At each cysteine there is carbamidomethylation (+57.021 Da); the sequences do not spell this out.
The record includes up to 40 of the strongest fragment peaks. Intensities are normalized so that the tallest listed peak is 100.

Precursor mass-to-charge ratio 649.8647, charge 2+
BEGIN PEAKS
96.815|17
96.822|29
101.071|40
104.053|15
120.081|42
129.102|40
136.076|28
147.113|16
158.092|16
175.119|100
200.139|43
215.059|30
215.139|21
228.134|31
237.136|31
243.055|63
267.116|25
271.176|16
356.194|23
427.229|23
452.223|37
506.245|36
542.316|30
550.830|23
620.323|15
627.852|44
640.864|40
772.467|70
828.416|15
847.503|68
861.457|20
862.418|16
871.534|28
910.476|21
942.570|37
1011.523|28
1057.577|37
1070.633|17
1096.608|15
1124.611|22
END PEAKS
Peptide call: [Gln->pyro-Glu]-QSPRPTFLTLR
ID confidence: 99%
Not ruled out: none
Modifications: cyclisation to pyroglutamate on the N-terminus
Formula: C59H95N17O16
Monoisotopic mass: 1297.7143 Da
Mass error: +0.4 ppm
Explained intensity: 39%
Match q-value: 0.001
Observed mass: 1297.715 Da
Fragment annotation: 175.119 -> y1 | 847.503 -> y7 | 120.081 -> imm(F) | 640.864 -> prec-H2O(2+) | 101.071 -> imm(Q) | 452.223 -> b4 | 542.316 -> y9-NH3(2+) | 1011.523 -> b9 | 550.830 -> y9(2+) | 1124.611 -> b10 | 910.476 -> b8 | 271.176 -> y2-NH3 | 158.092 -> y1-NH3 | 1096.608 -> a10

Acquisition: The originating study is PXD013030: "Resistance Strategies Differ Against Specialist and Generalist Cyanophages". The sample: organism: Synechococcus; treatment: uninfected. Protease for the digest: trypsin. Acquisition details: instrument Q Exactive, fragmentation HCD.